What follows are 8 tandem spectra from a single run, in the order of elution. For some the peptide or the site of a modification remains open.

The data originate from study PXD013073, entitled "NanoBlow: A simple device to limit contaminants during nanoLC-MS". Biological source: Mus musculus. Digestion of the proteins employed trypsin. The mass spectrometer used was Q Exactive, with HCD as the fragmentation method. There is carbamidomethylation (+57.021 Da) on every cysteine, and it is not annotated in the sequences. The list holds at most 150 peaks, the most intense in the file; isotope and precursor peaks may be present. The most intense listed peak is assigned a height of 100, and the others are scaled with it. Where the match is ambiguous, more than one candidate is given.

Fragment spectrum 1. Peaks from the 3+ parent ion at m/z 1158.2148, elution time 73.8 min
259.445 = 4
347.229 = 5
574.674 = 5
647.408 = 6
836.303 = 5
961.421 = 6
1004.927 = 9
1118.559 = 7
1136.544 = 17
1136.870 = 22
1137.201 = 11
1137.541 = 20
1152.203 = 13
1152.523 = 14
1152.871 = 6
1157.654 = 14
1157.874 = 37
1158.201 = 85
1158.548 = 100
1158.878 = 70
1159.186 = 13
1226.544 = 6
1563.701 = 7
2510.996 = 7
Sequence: KESESCDCLQGFQ[+0.9840]LTHSLGGGTGSGM[+15.9949]GTLLISK (0.40); alternatively KESESCDCLQ[+0.9840]GFQLTHSLGGGTGSGM[+15.9949]GTLLISK (0.10)
These differ only in where the modification sits.
Assigned peaks under the best match:
y3 347.23
b7 836.30
b16^2 961.42
b17^2 1004.93
y23^2 1118.56
p-CH4SO^3 1136.87
p-CH4SO^3 iso1 1137.20
p-CH4SO^3 iso2 1137.54
p-H2O^3 1152.20
p-NH3^3 1152.52
p^3 1158.20
b30^2 1563.70

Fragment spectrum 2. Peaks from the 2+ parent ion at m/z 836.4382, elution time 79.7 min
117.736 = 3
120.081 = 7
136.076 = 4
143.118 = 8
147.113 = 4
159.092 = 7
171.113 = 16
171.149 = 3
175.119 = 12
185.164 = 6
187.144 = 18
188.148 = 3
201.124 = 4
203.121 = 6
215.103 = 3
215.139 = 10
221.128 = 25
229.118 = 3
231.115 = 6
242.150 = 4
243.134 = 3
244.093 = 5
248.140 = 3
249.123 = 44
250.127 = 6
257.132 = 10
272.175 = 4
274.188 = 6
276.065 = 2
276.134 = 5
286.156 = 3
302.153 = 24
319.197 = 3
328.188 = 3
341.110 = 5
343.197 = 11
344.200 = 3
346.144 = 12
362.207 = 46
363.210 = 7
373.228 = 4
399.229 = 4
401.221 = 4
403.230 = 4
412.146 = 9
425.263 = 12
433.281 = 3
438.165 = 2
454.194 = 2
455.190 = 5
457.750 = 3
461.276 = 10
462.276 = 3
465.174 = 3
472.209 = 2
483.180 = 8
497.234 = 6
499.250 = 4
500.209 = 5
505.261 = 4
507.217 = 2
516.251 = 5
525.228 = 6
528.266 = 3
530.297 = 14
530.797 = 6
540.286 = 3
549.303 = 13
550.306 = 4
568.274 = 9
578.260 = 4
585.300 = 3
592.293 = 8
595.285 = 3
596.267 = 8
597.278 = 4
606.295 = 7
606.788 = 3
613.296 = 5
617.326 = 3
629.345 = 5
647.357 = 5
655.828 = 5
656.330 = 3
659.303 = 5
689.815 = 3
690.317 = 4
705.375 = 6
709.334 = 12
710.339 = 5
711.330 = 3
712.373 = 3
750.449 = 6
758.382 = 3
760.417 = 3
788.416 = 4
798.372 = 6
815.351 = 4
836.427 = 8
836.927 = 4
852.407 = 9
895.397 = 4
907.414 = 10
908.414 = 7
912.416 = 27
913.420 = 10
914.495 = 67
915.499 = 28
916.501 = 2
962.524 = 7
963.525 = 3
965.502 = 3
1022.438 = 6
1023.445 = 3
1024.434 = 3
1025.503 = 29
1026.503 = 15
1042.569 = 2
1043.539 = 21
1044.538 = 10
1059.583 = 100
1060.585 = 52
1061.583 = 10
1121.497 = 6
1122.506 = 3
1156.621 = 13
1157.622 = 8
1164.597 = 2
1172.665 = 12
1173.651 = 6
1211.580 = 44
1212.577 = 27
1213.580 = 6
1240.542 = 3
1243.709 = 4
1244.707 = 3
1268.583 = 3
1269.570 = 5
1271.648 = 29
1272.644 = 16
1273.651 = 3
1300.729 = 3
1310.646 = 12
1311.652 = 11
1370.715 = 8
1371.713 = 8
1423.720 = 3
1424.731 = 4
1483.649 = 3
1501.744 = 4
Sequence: AANN[+0.9840]GALPPDLSYIVR (0.55); alternatively AAN[+0.9840]NGALPPDLSYIVR (0.40)
These differ only in where the modification sits.
Assigned peaks under the best match:
imm(Y) 136.08
y1 175.12
int(GAL) 242.15
int(N[+0.9840]GA) 244.09
y2 274.19
b5-NH3 412.15
b6-NH3 483.18
b6 500.21
y9^2 530.30
y9^2 iso1 530.80
a7 585.30
b7-H2O 595.29
b7-NH3 596.27
b7 613.30
y6 750.45
y8 962.52
y8 iso1 963.53
y9-NH3 1042.57
y9 1059.58
y9 iso1 1060.59
y9 iso2 1061.58
y10 1172.67
y11 1243.71
y11 iso1 1244.71
b13-NH3 1268.58
y12 1300.73
Likely co-fragmented peptide: TFLVWINEEDHLR (2+, m/z 836.43): b2 249.12, b3 362.21, y3 425.26, b4 461.28, y4 540.29, b5 647.36, y6 798.37, y7 912.42, y8 1025.50, y9 1211.58, y10 1310.65

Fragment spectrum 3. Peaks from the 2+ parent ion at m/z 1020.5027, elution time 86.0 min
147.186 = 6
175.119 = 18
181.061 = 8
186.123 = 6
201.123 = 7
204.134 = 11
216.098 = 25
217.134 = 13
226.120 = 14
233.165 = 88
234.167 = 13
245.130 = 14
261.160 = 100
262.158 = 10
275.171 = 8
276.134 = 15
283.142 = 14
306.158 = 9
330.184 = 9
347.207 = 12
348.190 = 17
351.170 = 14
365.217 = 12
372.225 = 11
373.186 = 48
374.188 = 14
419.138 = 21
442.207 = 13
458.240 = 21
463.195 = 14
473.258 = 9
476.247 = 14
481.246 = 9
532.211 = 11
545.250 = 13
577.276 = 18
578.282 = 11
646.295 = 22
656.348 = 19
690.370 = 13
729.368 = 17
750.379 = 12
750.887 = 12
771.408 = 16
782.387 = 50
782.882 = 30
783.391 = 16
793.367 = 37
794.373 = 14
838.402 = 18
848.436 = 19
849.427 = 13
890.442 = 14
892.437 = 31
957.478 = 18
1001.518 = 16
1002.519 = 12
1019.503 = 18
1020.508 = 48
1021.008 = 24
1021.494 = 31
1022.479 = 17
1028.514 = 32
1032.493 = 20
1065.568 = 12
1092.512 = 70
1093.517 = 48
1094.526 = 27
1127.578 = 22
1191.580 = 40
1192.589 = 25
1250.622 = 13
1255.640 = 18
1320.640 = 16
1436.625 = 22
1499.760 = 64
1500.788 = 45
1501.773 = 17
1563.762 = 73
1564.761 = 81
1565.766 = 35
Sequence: FLSQPFQVAEVFTGHM[+15.9949]GK as its M+1 isotope (0.90)
Assigned peaks:
y2-H2O 186.12
int(LS) 201.12
y2 204.13
int(SQ) 216.10
int(PF-CO) 217.13
int(QP) 226.12
a2 233.17
a2 iso1 234.17
int(PF) 245.13
b2 261.16
int(FQ) 276.13
b3-H2O 330.18
b3 348.19
y3 351.17
int(QPF) 373.19
int(QPF) iso1 374.19
b4-H2O 458.24
b4 476.25
y5 545.25
y6 646.30
y7-CH4SO 729.37
y14^2 782.39
y14^2 iso1 782.88
y7 793.37
y7 iso1 794.37
b7 848.44
y8 892.44
y9-CH4SO 957.48
b9-NH3 1001.52
b9-NH3 iso1 1002.52
y10-CH4SO 1028.51
y10 1092.51
y10 iso1 1093.52
y10 iso2 1094.53
y11-CH4SO 1127.58
y11 1191.58
y11 iso1 1192.59
y12-CH4SO 1255.64
y14-CH4SO 1499.76
y14 1563.76
y14 iso1 1564.76
y14 iso2 1565.77

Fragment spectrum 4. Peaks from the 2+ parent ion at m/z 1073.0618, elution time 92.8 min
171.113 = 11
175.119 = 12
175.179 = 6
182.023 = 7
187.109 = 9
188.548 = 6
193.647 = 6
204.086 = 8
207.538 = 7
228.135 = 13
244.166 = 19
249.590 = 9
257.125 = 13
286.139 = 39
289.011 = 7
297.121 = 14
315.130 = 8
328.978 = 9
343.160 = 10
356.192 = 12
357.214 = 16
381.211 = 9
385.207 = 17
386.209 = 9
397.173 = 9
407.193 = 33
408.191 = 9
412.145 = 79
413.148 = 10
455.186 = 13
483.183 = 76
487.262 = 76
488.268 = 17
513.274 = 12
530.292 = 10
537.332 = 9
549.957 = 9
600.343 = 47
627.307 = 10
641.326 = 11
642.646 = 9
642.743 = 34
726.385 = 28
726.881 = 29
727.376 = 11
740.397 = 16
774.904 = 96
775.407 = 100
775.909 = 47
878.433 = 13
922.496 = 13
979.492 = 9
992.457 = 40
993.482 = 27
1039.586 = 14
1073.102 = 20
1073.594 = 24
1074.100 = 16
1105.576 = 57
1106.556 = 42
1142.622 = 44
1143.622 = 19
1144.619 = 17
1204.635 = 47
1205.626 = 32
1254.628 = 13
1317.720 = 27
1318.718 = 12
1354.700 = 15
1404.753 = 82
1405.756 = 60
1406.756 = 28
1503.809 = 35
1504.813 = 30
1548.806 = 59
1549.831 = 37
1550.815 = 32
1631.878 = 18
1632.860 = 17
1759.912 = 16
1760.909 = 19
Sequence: GIDVQQVSLVINYDLPTNR as its M+1 isotope (0.40)
Assigned peaks:
b2 171.11
y1 175.12
b3 286.14
int(DVQ) 343.16
int(VQQ) 356.19
a4 357.21
b4 385.21
b4 iso1 386.21
y4 487.26
y4 iso1 488.27
b5 513.27
y5 600.34
b6 641.33
b7 740.40
y7 878.43
b9-H2O 922.50
b10 1039.59
y9 1105.58
y10 1204.64
y11 1317.72
y11 iso1 1318.72
y12 1404.75
y12 iso1 1405.76
y12 iso2 1406.76
y13 1503.81
y13 iso1 1504.81
y14 1631.88
y15 1759.91
y15 iso1 1760.91

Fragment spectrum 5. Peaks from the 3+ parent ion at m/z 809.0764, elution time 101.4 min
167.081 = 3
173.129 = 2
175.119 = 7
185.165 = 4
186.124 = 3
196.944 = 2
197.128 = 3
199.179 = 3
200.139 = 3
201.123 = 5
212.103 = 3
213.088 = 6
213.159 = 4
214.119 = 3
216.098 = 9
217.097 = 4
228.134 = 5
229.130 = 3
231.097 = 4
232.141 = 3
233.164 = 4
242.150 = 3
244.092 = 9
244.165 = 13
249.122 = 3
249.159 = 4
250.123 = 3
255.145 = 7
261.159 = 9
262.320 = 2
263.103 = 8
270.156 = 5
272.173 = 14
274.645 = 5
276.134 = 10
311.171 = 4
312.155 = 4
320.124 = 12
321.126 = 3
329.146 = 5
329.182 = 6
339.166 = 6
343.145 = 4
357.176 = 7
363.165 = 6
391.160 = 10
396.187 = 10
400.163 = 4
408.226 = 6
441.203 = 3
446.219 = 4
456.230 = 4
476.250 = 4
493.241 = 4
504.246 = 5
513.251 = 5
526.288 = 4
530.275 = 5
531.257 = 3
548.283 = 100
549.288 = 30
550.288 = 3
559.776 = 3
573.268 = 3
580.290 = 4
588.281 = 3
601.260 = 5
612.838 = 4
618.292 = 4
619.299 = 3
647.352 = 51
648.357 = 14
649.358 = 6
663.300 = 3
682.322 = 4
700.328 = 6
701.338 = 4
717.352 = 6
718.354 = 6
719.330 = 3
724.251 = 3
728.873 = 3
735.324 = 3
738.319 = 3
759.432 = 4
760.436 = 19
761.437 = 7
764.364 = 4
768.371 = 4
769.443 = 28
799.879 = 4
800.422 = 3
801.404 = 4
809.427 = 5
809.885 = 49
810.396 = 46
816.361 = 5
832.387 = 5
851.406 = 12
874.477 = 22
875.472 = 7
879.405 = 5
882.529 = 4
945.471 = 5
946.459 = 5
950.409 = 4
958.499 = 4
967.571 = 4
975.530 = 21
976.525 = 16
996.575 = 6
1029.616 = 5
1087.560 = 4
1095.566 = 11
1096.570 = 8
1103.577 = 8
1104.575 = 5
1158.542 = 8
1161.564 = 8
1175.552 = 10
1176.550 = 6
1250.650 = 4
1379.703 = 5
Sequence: FDGALNVDLTEFQTNLVP[+15.9949]YPR (0.75)
Assigned peaks:
y1 175.12
int(LV-CO) 185.17
int(NV-CO) 186.12
int(LN-CO) 200.14
int(TE-H2O) 213.09
int(LV) 213.16
int(NV) 214.12
int(TN) 216.10
int(LN) 228.13
int(TE) 231.10
int(GAL) 242.15
int(DGA) 244.09
y2-NH3 255.15
b2 263.10
y2 272.17
y4^2 274.65
int(FQ) 276.13
int(TNL-H2O) 311.17
b3 320.12
b3 iso1 321.13
int(NVD) 329.15
int(TNL) 329.18
int(DGAL) 357.18
a4 363.17
b4 391.16
a5 476.25
b5 504.25
y4-H2O 530.28
y4-NH3 531.26
y4 548.28
y4 iso1 549.29
y4 iso2 550.29
b6-NH3 601.26
b6 618.29
b6 iso1 619.30
y5 647.35
y5 iso1 648.36
y5 iso2 649.36
b7-NH3 700.33
b7 717.35
b7 iso1 718.35
y6 760.44
y6 iso1 761.44
b8 832.39
y7 874.48
b9 945.47
y8-NH3 958.50
y8 975.53
y8 iso1 976.53
y9 1103.58
y9 iso1 1104.58
b11-NH3 1158.54
b11 1175.55
b11 iso1 1176.55
y10 1250.65
y11 1379.70

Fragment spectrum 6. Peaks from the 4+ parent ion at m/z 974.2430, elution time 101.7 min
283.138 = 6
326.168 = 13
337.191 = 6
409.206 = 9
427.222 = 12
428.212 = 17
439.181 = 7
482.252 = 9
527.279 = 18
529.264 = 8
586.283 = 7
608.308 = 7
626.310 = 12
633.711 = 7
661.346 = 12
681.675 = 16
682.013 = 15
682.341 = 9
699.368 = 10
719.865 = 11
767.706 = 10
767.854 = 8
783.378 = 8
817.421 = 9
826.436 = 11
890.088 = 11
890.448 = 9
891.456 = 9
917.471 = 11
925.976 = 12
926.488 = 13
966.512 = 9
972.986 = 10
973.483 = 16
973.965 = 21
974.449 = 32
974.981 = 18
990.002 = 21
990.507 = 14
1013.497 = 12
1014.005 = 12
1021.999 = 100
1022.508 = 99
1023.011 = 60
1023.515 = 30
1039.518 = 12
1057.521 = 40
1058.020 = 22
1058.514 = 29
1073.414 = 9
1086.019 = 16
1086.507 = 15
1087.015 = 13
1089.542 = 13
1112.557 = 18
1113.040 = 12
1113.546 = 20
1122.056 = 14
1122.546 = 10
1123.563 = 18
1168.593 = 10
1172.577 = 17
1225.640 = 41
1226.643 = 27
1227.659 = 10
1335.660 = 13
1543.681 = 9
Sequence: VAEQVGIDKGDIPDLTQAPSSLM[+15.9949]ETLEQHLNTLEGK as its M+1 isotope (0.80); alternatively VAEQVGIDKGDIPDLTQ[+0.9840]APSSLM[+15.9949]ETLEQHLNTLEGK (0.05)
Deamidation and a 13C precursor both add about 1 Da.
Assigned peaks under the best match:
int(DIP) 326.17
b4 428.21
b5 527.28
int(PDLTQA) 626.31
y6 661.35
y18^3 681.68
y18^3 iso1 682.01
y18^3 iso2 682.34
b16-H2O^2 817.42
b16^2 826.44
b17^2 890.45
b18-NH3^2 917.47
b18^2 925.98
y18-CH4SO^2 990.00
y18-CH4SO^2 iso1 990.51
y18-NH3^2 1013.50
y18-NH3^2 iso1 1014.01
y18^2 1022.00
y18^2 iso1 1022.51
y18^2 iso2 1023.01
y18^2 iso3 1023.52
y19^2 1057.52
y19^2 iso1 1058.02
y19^2 iso2 1058.51
b11 1112.56
y20-NH3^2 1113.04
y20-NH3^2 iso1 1113.55
y10 1168.59
b12 1225.64
b12 iso1 1226.64

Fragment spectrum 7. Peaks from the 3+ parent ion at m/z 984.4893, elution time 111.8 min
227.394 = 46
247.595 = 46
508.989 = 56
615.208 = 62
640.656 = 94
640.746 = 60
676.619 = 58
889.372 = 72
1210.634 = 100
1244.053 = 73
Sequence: WDNNYGDGISPMAWIGSVDILRRWK as its M+2 isotope (0.25); alternatively WDNN[+0.9840]YGDGISPMAWIGSVDILRRWK as its M+1 isotope (0.25); alternatively WDN[+0.9840]NYGDGISPMAWIGSVDILRRWK as its M+1 isotope (0.05)
Deamidation and a 13C precursor both add about 1 Da.
Assigned peaks under the best match:
y21^2 1210.63

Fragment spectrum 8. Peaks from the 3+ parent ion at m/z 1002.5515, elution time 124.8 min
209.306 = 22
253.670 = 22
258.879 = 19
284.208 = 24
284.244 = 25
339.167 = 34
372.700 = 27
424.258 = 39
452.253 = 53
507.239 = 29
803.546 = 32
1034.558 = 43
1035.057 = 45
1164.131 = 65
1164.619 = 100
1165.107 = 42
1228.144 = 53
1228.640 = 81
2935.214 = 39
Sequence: NGFSITGGEFTRQAEVTFLGHPGKLVLK as its M+2 isotope (0.40); alternatively N[+0.9840]GFSITGGEFTRQAEVTFLGHPGKLVLK as its M+1 isotope (0.10)
Deamidation and a 13C precursor both add about 1 Da.
Assigned peaks under the best match:
y21^2 1164.13